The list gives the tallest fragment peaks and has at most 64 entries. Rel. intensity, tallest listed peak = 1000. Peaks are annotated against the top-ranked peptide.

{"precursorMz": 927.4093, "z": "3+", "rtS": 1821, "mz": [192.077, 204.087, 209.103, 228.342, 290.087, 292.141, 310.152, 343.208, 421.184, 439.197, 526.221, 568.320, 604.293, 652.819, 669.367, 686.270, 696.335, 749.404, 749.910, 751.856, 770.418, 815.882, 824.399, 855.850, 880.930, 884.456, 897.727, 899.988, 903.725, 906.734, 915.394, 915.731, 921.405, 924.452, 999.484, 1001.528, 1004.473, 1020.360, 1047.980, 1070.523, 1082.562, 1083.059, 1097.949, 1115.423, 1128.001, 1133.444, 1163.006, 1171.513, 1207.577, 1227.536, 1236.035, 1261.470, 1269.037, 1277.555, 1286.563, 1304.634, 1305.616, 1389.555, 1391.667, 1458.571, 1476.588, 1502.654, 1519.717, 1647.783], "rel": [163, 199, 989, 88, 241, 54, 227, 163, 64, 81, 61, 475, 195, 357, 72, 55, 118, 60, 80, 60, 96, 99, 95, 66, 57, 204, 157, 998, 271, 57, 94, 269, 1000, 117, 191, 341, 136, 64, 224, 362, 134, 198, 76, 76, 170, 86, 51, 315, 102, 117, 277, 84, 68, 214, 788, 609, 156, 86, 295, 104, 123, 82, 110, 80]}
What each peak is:
| m/z | ion |
|---|---|
| 343.208 | y3 +PAR |
| 568.320 | y6 +PGA |
| 669.367 | y7 +T |
| 770.418 | y8 +T |
| 884.456 | y9 +N |
| 999.484 | y10 +D |
| 1070.523 | y11 +A |
| 1207.577 | y12 +H |
| 604.293 | y12(2+) |
| 1304.634 | y13 +P |
| 652.819 | y13(2+) |
| 1391.667 | y14 +S |
| 696.335 | y14(2+) |
| 1519.717 | y15 +Q |
| 1647.783 | y16 +Q |
| 824.399 | y16(2+) |
| 880.930 | y17(2+) +L |
| 924.452 | y18(2+) +S |
| 1004.473 | y19(2+) +C(+57.02) |
| 1047.980 | y20(2+) +S |
| 1128.001 | y21(2+) +C(+57.02) |
| 1171.513 | y22(2+) +S |
| 1236.035 | y23(2+) +E |
| 1286.563 | y24(2+) +T |
| 903.725 | y25(3+) +H |
| 209.103 | b2 +AH |
| 310.152 | b3 +T |
| 439.197 | b4 +E |
| 526.221 | b5 +S |
| 1020.360 | b9 |
| 1133.444 | b10 +L |
| 1389.555 | b12 +QQ |
| 1476.588 | b13 +S |
| 855.850 | b15(2+) +PH |
| 751.856 | y15-NH3(2+) |
| 815.882 | y16-NH3(2+) |
| 1163.006 | y22-NH3(2+) |
| 1227.536 | y23-NH3(2+) |
| 1277.555 | y24-H2O(2+) |
| 292.141 | b3-H2O |
| 421.184 | b4-H2O |
| 1115.423 | b10-H2O |
| 1458.571 | b13-H2O |
| 1097.949 | b20-H2O(2+) |
| 921.405 | parent-H2O(3+) |
Leading candidate: AHTESC(+57.02)SC(+57.02)SLQQSPHADNTTPGAPAR - 0.99
Modified residues: carbamidomethylation on C6 and carbamidomethylation on C8; Theoretical neutral mass: 2779.2038 Da; Error: +0.8 ppm; Organism: Mus musculus; Neutral mass: 2779.206 Da; Residues whose order the peaks leave open: P21-A23, P24-R26

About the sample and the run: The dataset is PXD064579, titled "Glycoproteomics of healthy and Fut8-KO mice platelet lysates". Organism of origin: Mus musculus. The sample: material: platelet lysate; extract: HILIC glycopeptide enrichment of tryptic peptides. Proteins were digested with trypsin. Fragmentation by HCD; spectra measured on Orbitrap Exploris 480.